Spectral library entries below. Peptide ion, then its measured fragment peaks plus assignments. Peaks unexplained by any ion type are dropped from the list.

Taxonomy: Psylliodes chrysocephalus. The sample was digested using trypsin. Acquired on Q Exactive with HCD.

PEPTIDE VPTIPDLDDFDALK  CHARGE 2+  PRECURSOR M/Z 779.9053
120.081	11	Imm-F
129.102	10	y1-H2O
147.113	10	y1
169.134	13	a2
197.128	17	b2
280.165	27	b3-H2O
294.181	28	PTI-H2O internal
298.176	40	b3
312.192	13	PTI internal
331.235	6	y3
383.265	22	a4
393.249	14	b4-H2O
411.261	12	b4
556.222	5	PDLDD internal
574.778	14	y10++
593.331	8	y5
631.320	5	y11++
708.354	5	y6
730.370	12	y13++
936.464	7	y8
1051.495	5	y9
1148.546	100	y10
1261.633	6	y11
1362.677	9	y12
ID confidence: 0.99

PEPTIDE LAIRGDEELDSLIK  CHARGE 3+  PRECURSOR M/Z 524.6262
129.102	46	y1-H2O
130.086	27	y1-NH3
147.113	52	y1
157.134	70	a2
185.128	33	b2
187.144	12	y3++
260.197	33	y2
298.140	21	LDS-H2O internal
316.150	13	LDS internal
460.313	28	y4
575.340	40	y5
685.366	13	y12-H2O++
688.426	22	y6
694.376	70	y12++
720.887	13	y13-H2O++
721.386	19	y13-NH3++
729.894	100	y13++
755.411	39	b7
884.446	42	b8
ID confidence: 0.99